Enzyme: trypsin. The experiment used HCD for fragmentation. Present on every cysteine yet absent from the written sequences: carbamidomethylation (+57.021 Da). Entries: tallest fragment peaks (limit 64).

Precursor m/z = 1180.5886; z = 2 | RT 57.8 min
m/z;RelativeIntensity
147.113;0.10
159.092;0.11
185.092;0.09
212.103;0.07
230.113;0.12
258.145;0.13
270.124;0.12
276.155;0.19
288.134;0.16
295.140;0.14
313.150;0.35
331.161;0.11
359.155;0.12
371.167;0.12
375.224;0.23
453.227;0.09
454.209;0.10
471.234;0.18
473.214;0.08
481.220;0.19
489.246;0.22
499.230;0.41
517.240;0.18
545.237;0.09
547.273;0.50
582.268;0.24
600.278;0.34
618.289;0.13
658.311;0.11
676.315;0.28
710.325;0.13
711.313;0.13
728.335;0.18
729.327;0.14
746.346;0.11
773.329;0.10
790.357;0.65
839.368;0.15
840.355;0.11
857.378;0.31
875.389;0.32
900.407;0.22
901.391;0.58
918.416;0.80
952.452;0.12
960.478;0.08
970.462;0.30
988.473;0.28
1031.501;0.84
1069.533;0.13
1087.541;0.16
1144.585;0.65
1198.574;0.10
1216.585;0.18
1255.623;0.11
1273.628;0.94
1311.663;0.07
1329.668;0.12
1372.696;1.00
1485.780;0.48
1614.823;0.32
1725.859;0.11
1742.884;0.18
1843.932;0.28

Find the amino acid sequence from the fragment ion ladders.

The precursor's neutral mass is 2359.163 Da, given m/z 1180.5886 and charge 2+.

Start at 19.018 (water plus a proton) and follow the y series from the C-terminus:
y1 147.113: +128.095 = K
y2 276.155: +129.042 = E
y3 375.224: +99.069 = V
y5 547.273: +172.049 = a gap that fits D + G (order open)
y6 676.315: +129.042 = E
y7 790.357: +114.042 = N
y8 918.416: +128.059 = Q
y9 1031.501: +113.085 = L/I
y10 1144.585: +113.084 = L/I
y11 1273.628: +129.043 = E
y12 1372.696: +99.068 = V
y13 1485.780: +113.084 = L/I
y14 1614.823: +129.043 = E
y15 1742.884: +128.061 = Q
y16 1843.932: +101.048 = T
Subtracting the last y ion from MH+: 516.24 = an unassigned stretch

For the b series, read from the N-terminus and start from a proton (1.007):
b? 230.113: +229.106 = a gap that fits Q + T (order open)
b? 331.161: +101.048 = T
b? 517.240: +186.079 = W
b? 618.289: +101.049 = T
b? 746.346: +128.057 = Q
b? 875.389: +129.043 = E
b? 988.473: +113.084 = L/I
b? 1087.541: +99.068 = V
b? 1216.585: +129.044 = E
b? 1329.668: +113.083 = L/I

From these steps alone: [gap 229.106]TWTQELVELLQNE[gap 172.049]VEK. L = Leu or Ile.

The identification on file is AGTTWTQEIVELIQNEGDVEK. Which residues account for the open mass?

229.106 Da is AGT, whose residues add up to 229.106.
172.049 Da is GD, whose residues add up to 172.048.
The peptide's calculated mass is 2359.154 Da.

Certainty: 0.99
Ions assigned: 147.113 is y1; 159.092 is W immonium; 212.103 is b3-H2O; 230.113 is b3; 258.145 is y2-H2O; 270.124 is internal TW-H2O; 276.155 is y2; 288.134 is internal TW; 313.150 is b4-H2O; 331.161 is b4; 359.155 is internal TQE; 375.224 is y3; 489.246 is a5; 499.230 is b5-H2O; 517.240 is b5; 545.237 is internal WTQE; 547.273 is y5; 600.278 is b6-H2O; 618.289 is b6; 658.311 is y6-H2O; 676.315 is y6; 728.335 is b7-H2O; 729.327 is b7-NH3; 746.346 is b7; 773.329 is y7-NH3; 790.357 is y7; 857.378 is b8-H2O; 875.389 is b8; 900.407 is y8-H2O; 901.391 is y8-NH3; 918.416 is y8; 960.478 is a9; 970.462 is b9-H2O; 988.473 is b9; 1031.501 is y9; 1069.533 is b10-H2O; 1087.541 is b10; 1144.585 is y10; 1198.574 is b11-H2O; 1216.585 is b11; 1255.623 is y11-H2O; 1273.628 is y11; 1311.663 is b12-H2O; 1329.668 is b12; 1372.696 is y12; 1485.780 is y13; 1614.823 is y14; 1725.859 is y15-NH3; 1742.884 is y15; 1843.932 is y16